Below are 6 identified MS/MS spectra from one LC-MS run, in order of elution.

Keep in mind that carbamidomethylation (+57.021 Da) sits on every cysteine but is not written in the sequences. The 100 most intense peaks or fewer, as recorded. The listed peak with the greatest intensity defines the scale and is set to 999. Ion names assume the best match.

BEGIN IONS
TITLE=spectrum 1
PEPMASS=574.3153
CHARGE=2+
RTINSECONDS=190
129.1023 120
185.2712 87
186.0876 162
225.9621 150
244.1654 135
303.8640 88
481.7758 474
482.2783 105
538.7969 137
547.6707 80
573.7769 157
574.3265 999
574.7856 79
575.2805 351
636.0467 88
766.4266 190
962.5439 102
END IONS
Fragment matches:
y2 +PK: 244.1654
y6: 766.4266
y8 +PV: 962.5439
y8^2+: 481.7758
y9^2+ +N: 538.7969
b2 +AN: 186.0876
y1-H2O: 129.1023
y8^2+ 13C: 482.2783
Putative peptide: ANPVHEQKPK
How sure: 90%
Lower-ranked matches: n/a

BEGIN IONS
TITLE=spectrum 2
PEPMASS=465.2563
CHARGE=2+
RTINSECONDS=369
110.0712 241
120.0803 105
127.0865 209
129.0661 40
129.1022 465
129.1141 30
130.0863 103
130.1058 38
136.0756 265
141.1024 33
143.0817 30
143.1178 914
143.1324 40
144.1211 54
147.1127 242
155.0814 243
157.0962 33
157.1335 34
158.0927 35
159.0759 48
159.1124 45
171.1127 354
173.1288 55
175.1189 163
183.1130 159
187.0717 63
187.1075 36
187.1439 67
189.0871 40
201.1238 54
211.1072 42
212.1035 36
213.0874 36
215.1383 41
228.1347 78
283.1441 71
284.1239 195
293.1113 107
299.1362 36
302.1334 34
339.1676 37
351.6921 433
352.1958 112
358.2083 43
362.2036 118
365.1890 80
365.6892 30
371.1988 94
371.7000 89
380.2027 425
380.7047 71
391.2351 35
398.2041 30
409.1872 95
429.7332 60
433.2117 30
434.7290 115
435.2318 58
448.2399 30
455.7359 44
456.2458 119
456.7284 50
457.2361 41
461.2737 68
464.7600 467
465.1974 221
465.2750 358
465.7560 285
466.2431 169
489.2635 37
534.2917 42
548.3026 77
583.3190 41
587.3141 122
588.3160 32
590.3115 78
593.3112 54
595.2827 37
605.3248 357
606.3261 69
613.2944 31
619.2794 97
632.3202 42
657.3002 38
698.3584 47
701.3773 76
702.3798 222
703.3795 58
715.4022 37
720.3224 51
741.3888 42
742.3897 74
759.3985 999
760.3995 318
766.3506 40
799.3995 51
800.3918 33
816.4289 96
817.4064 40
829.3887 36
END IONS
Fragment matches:
y1 +K: 147.1127
y3 +SQ: 362.2036
y4 +V: 461.2737
y5 +S: 548.3026
y6 +G: 605.3248
y7 +P: 702.3798
y7^2+: 351.6921
y8 +G: 759.3985
y8^2+: 380.2027
y9^2+ +V: 429.7332
b2 +AV: 171.1127
b3 +G: 228.1347
y1-H2O: 129.1022
y1-NH3: 130.0863
y6-H2O: 587.3141
y8-H2O: 741.3888
y8-H2O^2+: 371.1988
a2: 143.1178
p-H2O^2+: 456.2458
GP-CO internal: 127.0865
GP internal: 155.0814
VG internal: 157.0962
SV-CO internal: 159.1124
SV internal: 187.1075
GPG internal: 212.1035
GPGS internal: 299.1362
y1-H2O 13C: 130.1058
a2 13C: 144.1211
y7^2+ 13C: 352.1958
y8-H2O^2+ 13C: 371.7000
y8^2+ 13C: 380.7047
y6-H2O 13C: 588.3160
y6 13C: 606.3261
y7 13C: 703.3795
y8 13C: 760.3995
Putative peptide: AVGPGSVSQK
How sure: 99%
Lower-ranked matches: n/a

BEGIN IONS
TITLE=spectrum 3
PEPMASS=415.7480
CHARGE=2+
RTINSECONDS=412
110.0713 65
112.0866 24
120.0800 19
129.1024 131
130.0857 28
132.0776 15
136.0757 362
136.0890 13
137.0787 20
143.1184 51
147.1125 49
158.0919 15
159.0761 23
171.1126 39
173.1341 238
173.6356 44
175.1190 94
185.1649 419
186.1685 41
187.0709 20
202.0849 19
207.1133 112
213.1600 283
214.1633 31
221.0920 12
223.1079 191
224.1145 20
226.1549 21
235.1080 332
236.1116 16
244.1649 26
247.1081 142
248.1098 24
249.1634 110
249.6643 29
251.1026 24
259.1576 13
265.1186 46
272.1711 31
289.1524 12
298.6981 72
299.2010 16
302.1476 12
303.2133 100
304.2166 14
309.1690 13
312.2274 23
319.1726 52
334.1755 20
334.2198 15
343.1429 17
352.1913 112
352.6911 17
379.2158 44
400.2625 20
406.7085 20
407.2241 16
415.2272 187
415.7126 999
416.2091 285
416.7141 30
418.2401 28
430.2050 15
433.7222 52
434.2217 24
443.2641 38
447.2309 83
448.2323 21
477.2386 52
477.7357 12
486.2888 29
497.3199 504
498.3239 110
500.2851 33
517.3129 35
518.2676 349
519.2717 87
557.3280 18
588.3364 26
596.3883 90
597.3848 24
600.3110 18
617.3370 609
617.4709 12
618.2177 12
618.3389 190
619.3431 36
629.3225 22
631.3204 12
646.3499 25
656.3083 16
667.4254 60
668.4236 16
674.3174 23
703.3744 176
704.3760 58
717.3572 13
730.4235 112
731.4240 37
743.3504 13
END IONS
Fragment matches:
y1 +R: 175.1190
y2 +P: 272.1711
y3 +K: 400.2625
y4 +P: 497.3199
y4^2+: 249.1634
y5 +V: 596.3883
y5^2+: 298.6981
y6 +A: 667.4254
y6^2+: 334.2198
b2 +YA: 235.1080
b3 +V: 334.1755
y1-NH3: 158.0919
a2: 207.1133
immonium R-NH3: 112.0866
immonium Y: 136.0757
immonium Y 13C: 137.0787
b2 13C: 236.1116
y4^2+ 13C: 249.6643
y5^2+ 13C: 299.2010
y4 13C: 498.3239
y6 13C: 668.4236
Putative peptide: YAVPKPR
How sure: 99%
Lower-ranked matches: n/a

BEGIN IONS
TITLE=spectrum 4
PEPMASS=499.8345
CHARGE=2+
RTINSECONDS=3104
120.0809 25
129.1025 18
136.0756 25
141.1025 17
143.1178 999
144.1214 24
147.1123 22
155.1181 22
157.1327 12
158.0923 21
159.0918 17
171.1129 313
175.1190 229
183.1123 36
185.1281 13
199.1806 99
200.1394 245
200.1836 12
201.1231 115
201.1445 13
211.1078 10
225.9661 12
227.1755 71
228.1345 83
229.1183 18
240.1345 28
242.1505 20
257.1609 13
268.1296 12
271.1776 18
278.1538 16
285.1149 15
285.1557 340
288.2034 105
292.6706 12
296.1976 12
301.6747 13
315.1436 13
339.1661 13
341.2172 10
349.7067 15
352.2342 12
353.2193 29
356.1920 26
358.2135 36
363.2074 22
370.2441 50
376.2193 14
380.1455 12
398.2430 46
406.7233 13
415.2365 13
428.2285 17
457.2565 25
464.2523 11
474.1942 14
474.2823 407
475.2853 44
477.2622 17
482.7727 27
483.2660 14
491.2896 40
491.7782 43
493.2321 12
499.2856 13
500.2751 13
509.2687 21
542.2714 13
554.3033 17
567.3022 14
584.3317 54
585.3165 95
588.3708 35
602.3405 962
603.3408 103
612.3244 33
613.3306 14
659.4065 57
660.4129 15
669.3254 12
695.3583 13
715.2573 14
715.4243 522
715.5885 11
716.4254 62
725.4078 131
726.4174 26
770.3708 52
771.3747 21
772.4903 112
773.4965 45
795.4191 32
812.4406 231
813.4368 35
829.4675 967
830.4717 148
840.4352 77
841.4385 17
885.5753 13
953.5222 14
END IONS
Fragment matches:
y1 +K: 147.1123
y3 +QT: 376.2193
y5 +LV: 588.3708
y6 +A: 659.4065
y7 +L: 772.4903
y8 +L: 885.5753
b2 +LL: 227.1755
y1-H2O: 129.1025
a2: 199.1806
a2 13C: 200.1836
y6 13C: 660.4129
y7 13C: 773.4965
Putative peptide: LLLALVQTK
How sure: 90%
Lower-ranked matches: n/a
Another precursor seems to contribute: GLNIQWLR, charge 2, m/z 500.29; its peaks: b2 171.1129, y1 175.1190, b3 285.1557, y2 288.2034, y3 474.2823, y4 602.3405, y5 715.4243, y6 829.4675

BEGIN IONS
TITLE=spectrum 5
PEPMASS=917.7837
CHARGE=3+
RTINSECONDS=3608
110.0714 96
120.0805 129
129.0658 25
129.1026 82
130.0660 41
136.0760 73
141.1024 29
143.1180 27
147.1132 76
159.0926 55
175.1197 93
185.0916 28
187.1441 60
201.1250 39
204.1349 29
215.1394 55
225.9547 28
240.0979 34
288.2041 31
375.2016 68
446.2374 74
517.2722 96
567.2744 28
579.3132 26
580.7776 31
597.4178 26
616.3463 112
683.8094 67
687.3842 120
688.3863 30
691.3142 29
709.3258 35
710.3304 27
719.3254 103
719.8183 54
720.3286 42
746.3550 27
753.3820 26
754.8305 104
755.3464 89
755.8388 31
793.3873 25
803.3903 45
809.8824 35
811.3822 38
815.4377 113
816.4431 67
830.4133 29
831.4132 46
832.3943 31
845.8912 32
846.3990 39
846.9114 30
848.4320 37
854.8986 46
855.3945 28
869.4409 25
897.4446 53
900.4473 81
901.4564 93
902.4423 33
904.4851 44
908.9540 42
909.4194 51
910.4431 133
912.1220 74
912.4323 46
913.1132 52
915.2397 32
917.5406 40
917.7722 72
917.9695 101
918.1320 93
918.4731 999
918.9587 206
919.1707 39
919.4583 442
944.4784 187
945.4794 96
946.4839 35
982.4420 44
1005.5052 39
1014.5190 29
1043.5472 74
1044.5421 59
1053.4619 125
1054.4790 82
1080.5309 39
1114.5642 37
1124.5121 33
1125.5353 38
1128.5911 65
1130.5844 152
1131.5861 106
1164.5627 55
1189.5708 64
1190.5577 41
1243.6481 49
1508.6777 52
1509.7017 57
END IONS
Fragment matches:
y1 +R: 175.1197
y3 +AE: 375.2016
y4 +A: 446.2374
y5 +A: 517.2722
y6 +V: 616.3463
y7 +A: 687.3842
y8 +Q: 815.4377
y9 +E: 944.4784
y10 +V: 1043.5472
y11 +S: 1130.5844
y12 +L: 1243.6481
b8: 982.4420
b9 +A: 1053.4619
b12^2+ +PSE: 683.8094
b13^2+ +A: 719.3254
b14 +A: 1508.6777
b14^2+: 754.8305
b15^2+ +L: 811.3822
b16^2+ +S: 854.8986
b16-H2O^2+: 845.8912
b16-NH3^2+: 846.3990
p-NH3^3+: 912.1220
immonium H: 110.0714
y7 13C: 688.3863
y8 13C: 816.4431
b16^2+ 13C: 855.3945
y9 13C: 945.4794
y9 13C2: 946.4839
y10 13C: 1044.5421
y11 13C: 1131.5861
Putative peptide: MEEINEHVAPSEAALSVEQAVAAAER
How sure: 99%
Lower-ranked matches: n/a

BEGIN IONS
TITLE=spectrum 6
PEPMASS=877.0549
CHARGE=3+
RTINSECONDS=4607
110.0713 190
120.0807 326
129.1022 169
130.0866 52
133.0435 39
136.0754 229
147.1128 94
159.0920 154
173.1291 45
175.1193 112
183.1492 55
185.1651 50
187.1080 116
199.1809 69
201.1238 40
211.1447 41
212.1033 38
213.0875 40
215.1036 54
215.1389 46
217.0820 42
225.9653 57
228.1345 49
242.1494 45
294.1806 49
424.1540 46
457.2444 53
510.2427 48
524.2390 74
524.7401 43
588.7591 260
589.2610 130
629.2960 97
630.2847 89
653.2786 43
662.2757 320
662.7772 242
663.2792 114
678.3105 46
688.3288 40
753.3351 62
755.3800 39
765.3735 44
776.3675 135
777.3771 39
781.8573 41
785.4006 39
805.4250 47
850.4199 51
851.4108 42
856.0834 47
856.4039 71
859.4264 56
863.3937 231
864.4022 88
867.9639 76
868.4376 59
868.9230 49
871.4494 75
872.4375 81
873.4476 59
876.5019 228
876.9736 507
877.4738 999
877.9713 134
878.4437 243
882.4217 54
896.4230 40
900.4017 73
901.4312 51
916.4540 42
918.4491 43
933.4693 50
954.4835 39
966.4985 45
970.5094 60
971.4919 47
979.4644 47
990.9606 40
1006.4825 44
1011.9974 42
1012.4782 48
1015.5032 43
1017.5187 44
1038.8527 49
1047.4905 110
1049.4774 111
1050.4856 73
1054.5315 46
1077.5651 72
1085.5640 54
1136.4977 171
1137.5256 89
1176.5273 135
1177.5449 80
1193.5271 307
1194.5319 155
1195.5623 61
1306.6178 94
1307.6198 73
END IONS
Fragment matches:
y1 +K: 147.1128
y2 +F: 294.1806
y3 +Y: 457.2444
y5 +GD: 629.2960
y6 +F: 776.3675
y7 +S: 863.3937
y8 +W: 1049.4774
y9 +S: 1136.4977
y10 +G: 1193.5271
y11 +L: 1306.6178
b2 +DV: 215.1036
b6: 753.3351
b7 +F: 900.4017
b8^2+ +F: 524.2390
b9 +E: 1176.5273
b9^2+: 588.7591
b10^2+ +M(ox): 662.2757
y1-H2O: 129.1022
y1-NH3: 130.0866
b10-H2O^2+: 653.2786
a2: 187.1080
FEM(ox) internal: 424.1540
immonium H: 110.0713
immonium F: 120.0807
immonium Y: 136.0754
immonium W: 159.0920
b8^2+ 13C: 524.7401
b9^2+ 13C: 589.2610
b10^2+ 13C: 662.7772
b10^2+ 13C2: 663.2792
y6 13C: 777.3771
y7 13C: 864.4022
y8 13C: 1050.4856
y10 13C: 1194.5319
y11 13C: 1307.6198
Putative peptide: DVYHHTFFEM(ox)LGSWSFGDYFK
How sure: 99%
Lower-ranked matches: n/a

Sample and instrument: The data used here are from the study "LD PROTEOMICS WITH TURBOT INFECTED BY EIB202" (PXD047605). The sample analysed here came from Scophthalmus maximus. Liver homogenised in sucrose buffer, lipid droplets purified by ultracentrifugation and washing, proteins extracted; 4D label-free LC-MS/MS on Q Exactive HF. Sample conditions: material: liver lipid droplets; time: 48 hours post-injection; treatment: PBS injection (control). Cleavage enzyme: trypsin. Fragment spectra were generated by HCD and measured on Q Exactive HF.